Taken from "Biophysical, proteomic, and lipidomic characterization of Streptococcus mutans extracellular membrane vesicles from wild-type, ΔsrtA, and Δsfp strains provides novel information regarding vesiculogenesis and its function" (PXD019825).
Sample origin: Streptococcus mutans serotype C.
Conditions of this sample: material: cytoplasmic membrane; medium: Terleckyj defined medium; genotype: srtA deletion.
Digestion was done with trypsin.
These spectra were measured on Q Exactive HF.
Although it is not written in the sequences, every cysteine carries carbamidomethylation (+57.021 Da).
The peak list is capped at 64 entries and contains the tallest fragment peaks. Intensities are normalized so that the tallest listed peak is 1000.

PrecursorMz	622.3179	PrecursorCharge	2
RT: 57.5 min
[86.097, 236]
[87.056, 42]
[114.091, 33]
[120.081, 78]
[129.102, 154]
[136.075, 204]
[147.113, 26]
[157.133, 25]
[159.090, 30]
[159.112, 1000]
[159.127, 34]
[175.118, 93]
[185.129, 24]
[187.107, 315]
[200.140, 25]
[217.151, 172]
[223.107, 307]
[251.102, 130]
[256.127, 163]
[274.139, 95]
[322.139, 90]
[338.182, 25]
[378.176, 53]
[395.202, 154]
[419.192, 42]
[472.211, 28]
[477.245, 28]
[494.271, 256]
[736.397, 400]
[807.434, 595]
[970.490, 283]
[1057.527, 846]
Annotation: 86.097 = imm L/I; 136.075 = imm Y; 157.133 = AL-CO internal; 159.112 = a2; 175.118 = y1; 185.129 = AL internal; 187.107 = b2; 223.107 = SY-CO internal; 251.102 = SY internal; 256.127 = b3-H2O; 274.139 = b3; 322.139 = SYA internal; 338.182 = y2; 378.176 = y3-NH3; 395.202 = y3; 419.192 = b4-H2O; 477.245 = y4-NH3; 494.271 = y4; 736.397 = y6; 807.434 = y7; 970.490 = y8; 1057.527 = y9
Peptide matches:
1. SVSYALEVGYR (secure)
Modifications: none | Chemical formula: C56H86N14O18 | Monoisotopic mass: 1242.6245 Da | Share of listed intensity explained: 90% | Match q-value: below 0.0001 | Protein match: Reductase (SMU_837, Q8DUR6) | Location: 31-41 | Organism: Streptococcus mutans | Neutral mass: 1242.621 Da